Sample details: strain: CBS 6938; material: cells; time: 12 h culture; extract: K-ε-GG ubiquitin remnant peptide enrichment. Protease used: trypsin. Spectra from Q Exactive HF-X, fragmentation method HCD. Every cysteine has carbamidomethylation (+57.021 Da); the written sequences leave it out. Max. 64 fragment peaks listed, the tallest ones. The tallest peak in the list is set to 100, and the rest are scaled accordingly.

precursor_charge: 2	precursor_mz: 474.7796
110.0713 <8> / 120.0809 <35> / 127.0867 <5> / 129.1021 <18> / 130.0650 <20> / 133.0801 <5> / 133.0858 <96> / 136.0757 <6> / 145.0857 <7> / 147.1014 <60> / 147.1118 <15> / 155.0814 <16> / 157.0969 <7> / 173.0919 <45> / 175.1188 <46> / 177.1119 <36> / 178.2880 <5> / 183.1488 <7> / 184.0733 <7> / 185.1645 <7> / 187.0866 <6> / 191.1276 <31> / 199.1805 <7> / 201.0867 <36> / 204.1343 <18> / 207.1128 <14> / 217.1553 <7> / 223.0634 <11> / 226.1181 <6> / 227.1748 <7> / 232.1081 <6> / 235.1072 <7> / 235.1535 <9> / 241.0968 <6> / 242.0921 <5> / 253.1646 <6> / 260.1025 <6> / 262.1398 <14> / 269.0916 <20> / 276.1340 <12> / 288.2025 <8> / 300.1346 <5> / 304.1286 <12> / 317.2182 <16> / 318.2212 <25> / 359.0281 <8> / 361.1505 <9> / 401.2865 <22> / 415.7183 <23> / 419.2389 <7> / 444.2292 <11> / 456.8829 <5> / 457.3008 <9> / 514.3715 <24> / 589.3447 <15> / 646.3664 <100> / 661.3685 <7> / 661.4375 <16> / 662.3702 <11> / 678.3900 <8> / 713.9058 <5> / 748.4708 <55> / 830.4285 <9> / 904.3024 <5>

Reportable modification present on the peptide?
Modifications to report: none.

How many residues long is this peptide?
8 residues.

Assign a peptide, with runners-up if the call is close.
AESFIILR
How sure: secure

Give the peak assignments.
120.0809 Imm-F
173.0919 a2
175.1188 y1
201.0867 b2
288.2025 y2
401.2865 y3
514.3715 y4
661.4375 y5
748.4708 y6

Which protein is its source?
Actin-related protein 2/3 complex subunit 4 (A0A0F7SFZ3), residues 98 to 105.